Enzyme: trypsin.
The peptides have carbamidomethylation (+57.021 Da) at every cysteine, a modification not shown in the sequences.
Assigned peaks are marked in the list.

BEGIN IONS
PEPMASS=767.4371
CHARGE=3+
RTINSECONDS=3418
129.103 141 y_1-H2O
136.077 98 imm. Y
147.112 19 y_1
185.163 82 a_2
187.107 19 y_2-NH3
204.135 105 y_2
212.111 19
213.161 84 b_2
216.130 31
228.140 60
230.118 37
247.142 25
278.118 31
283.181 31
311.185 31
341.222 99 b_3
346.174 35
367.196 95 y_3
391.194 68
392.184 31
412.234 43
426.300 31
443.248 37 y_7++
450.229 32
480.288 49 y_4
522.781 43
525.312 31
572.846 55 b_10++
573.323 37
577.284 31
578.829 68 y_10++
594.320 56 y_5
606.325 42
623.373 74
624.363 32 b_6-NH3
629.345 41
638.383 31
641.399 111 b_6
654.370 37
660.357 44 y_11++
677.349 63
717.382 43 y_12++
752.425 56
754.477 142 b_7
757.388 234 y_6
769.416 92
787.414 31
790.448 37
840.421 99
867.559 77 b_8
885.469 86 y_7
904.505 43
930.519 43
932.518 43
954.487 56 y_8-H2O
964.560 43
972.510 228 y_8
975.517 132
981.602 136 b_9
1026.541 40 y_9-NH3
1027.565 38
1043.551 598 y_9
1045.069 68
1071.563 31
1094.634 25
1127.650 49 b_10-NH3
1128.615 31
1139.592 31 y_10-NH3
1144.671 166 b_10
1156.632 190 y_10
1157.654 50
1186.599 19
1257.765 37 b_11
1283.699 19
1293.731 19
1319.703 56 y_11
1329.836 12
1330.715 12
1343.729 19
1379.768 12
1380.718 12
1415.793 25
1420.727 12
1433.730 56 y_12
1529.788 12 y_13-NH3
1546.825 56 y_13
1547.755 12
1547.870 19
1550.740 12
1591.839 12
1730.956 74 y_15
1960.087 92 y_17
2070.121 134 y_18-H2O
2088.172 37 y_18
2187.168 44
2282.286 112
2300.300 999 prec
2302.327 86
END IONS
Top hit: LVQTKAILNYIASKYNLYGK (confident, 99%)
PTMs: none
Matched intensity: 68%
Cleavages seen: 17 of 19
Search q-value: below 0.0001